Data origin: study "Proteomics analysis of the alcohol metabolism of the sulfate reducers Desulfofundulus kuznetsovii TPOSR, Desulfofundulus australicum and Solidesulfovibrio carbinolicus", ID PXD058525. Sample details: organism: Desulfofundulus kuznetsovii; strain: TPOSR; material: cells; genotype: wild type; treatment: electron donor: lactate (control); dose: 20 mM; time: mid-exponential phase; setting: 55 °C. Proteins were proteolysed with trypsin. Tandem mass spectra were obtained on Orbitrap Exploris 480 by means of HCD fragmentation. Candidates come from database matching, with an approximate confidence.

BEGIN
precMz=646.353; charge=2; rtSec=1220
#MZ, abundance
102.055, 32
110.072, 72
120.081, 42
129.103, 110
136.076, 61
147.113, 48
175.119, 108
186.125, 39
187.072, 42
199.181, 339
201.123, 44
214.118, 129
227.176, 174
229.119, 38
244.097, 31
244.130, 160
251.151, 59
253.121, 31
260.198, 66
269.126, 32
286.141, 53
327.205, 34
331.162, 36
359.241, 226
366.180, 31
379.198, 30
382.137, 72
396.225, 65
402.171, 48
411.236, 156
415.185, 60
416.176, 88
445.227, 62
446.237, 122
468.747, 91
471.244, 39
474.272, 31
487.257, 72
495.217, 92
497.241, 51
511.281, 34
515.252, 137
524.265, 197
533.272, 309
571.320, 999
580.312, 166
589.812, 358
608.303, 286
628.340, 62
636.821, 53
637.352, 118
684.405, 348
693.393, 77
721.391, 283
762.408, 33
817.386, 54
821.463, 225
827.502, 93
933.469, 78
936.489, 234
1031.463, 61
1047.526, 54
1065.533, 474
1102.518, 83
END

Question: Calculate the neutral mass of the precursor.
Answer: Take the m/z, subtract 1.00728, multiply what remains by 2, and you get 1290.691 Da.

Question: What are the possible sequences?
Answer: IIEDHLPDLAR
Confidence in the match: 99%

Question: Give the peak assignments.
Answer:
* 175.119 = y1
* 359.241 = y3
* 474.272 = y4
* 571.320 = y5
* 684.405 = y6
* 821.463 = y7
* 411.236 = y7^2
* 936.489 = y8
* 468.747 = y8^2
* 1065.533 = y9
* 533.272 = y9^2
* 589.812 = y10^2
* 227.176 = b2
* 471.244 = b4
* 608.303 = b5
* 721.391 = b6
* 933.469 = b8
* 1047.526 = y9-H2O
* 524.265 = y9-H2O^2
* 199.181 = a2
* 580.312 = a5
* 693.393 = a6
* 637.352 = precursor-H2O^2
* 201.123 = int(DL-CO)
* 229.119 = int(DL)
* 251.151 = int(HL)
* 366.180 = int(DHL)
* 382.137 = int(EDH)
* 495.217 = int(IEDH)
* 102.055 = Imm-E
* 110.072 = Imm-H

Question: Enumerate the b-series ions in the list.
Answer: b2, b4, b5, b6 and b8.

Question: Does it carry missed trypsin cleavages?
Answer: No missed sites.

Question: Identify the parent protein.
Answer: Precorrin-8X methylmutase /cobalt-precorrin 8 methylmutase (SAMN02745219_00947, A0A1M6DKG9, Desulfofundulus thermosubterraneus), residues 17 to 27.